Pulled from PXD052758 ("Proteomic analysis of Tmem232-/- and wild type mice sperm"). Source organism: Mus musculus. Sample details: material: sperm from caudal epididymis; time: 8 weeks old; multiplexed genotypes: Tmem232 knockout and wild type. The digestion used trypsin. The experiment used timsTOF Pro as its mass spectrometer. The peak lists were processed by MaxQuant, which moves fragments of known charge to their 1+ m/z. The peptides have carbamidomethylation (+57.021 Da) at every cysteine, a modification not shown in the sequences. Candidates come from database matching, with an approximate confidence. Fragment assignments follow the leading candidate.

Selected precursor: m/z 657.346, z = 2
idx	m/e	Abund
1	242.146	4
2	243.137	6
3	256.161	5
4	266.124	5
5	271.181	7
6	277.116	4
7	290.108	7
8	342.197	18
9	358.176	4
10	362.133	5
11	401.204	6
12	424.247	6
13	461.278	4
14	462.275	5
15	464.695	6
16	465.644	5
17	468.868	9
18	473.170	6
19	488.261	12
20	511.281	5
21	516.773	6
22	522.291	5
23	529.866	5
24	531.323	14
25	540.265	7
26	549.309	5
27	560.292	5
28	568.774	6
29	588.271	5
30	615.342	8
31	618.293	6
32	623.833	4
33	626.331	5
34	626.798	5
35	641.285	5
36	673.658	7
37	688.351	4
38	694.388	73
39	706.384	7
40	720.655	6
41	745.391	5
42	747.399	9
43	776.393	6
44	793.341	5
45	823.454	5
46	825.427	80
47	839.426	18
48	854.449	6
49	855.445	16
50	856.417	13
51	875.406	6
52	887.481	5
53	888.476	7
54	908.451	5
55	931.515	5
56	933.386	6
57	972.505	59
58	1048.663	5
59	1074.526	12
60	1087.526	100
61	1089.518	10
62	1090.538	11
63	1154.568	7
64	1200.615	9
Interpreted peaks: 271.18 (y2-NH3), 342.20 (b3), 531.32 (y5), 694.39 (y6), 825.43 (y7), 972.51 (y8), 1087.53 (y9), 1200.62 (y10)
Candidate: LIDFMYSGVLR
Est. probability: 99%
PTMs: none
Calculated mass: 1312.6849 Da
Explained intensity: 50%
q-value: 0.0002
Taxon: Mus musculus
Stretches of unproven order: S7-R11